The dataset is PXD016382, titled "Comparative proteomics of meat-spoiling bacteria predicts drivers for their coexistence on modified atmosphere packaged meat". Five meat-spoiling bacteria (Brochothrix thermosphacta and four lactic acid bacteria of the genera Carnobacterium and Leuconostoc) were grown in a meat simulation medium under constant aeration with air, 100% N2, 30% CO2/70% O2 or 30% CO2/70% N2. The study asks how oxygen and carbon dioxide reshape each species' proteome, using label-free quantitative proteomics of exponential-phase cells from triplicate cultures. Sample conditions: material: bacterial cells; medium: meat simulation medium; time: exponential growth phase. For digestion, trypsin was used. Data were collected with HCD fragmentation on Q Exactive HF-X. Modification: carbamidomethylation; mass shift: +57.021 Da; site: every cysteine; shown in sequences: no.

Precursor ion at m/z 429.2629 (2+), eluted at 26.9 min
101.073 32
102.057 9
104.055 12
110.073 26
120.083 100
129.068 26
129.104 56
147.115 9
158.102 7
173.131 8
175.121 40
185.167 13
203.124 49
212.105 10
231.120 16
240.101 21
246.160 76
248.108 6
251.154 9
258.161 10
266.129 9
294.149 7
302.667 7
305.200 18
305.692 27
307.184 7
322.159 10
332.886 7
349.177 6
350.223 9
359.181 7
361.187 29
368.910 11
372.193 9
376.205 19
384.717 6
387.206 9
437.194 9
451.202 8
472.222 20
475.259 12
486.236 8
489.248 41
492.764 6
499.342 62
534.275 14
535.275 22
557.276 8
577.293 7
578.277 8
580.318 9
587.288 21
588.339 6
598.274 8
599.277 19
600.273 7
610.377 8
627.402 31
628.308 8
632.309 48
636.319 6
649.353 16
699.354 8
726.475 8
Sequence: MVQPVKR, probability 0.95
Modified residues: none
Mass error: +18.6 ppm
Bonds covered: 4 of 6
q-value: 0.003
Taxon: Brochothrix thermosphacta
Observed mass: 856.511 Da
Specificity: one end was not made by the enzyme
Order not fixed by the main ion series: P4-K6
Peak annotations: 101.073 = Q immonium, 104.055 = M immonium, 175.121 = y1, 203.124 = a2, 231.120 = b2, 305.692 = y5-NH3 2+, 359.181 = b3, 499.342 = y4, 610.377 = y5-NH3, 627.402 = y5, 726.475 = y6